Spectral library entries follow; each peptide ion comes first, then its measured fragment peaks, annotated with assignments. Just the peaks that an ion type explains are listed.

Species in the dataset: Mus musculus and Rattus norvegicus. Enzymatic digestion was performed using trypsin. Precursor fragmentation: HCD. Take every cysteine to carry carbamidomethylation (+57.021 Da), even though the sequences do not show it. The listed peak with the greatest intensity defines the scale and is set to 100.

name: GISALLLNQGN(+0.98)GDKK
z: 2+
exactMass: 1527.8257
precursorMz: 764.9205
data:
  101.071: 17  # imm. Q
  129.102: 100  # y(1)-H2O
  130.086: 33  # y(1)-NH3
  143.117: 34  # a(2)
  147.112: 47  # y(1)
  171.112: 17  # b(2)
  230.075: 20  # GN(+0.98)G internal
  240.134: 37  # b(3)-H2O
  258.144: 47  # b(3)
  275.208: 22  # y(2)
  311.171: 42  # b(4)-H2O
  329.182: 39  # b(4)
  414.271: 19  # a(5)
  424.258: 21  # b(5)-H2O
  442.266: 38  # b(5)
  447.255: 31  # y(4)
  555.350: 25  # b(6)
  619.302: 20  # y(6)
  679.874: 19  # y(13)²⁺
  844.374: 22  # y(8)-NH3
  861.403: 44  # y(8)
  1087.570: 47  # y(10)
  1200.663: 23  # y(11)
Reliability: 95%

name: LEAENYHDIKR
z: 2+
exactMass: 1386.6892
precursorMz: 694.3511
data:
  102.054: 10  # imm. E
  110.071: 17  # imm. H
  112.087: 6  # imm. R-NH3
  136.075: 10  # imm. Y
  158.092: 8  # y(1)-NH3
  175.119: 62  # y(1)
  201.085: 13  # EA internal
  215.139: 100  # a(2)
  216.138: 5  # a(2) isotope
  243.133: 56  # b(2)
  244.091: 7  # EN internal
  303.211: 10  # y(2)
  314.169: 18  # b(3)
  416.231: 5  # y(6)²⁺
  416.294: 21  # y(3)
  473.249: 21  # y(7)²⁺
  528.763: 9  # y(8)-H2O²⁺
  529.257: 6  # y(8)-NH3²⁺
  531.324: 28  # y(4)
  537.765: 13  # y(8)²⁺
  564.770: 9  # y(9)-NH3²⁺
  573.287: 62  # y(9)²⁺
  628.798: 12  # y(10)-H2O²⁺
  637.807: 30  # y(10)²⁺
  638.300: 7  # y(10)²⁺ isotope
  668.383: 42  # y(5)
  685.337: 14  # precursor-H2O²⁺
  685.840: 18  # precursor-NH3²⁺
  831.451: 21  # y(6)
  857.375: 8  # b(7)
  928.445: 5  # y(7)-NH3
  945.487: 43  # y(7)
  972.400: 13  # b(8)
  1057.491: 5  # y(8)-NH3
  1074.524: 19  # y(8)
  1128.526: 7  # y(9)-NH3
  1145.568: 48  # y(9)
  1274.614: 5  # y(10)
Reliability: 99%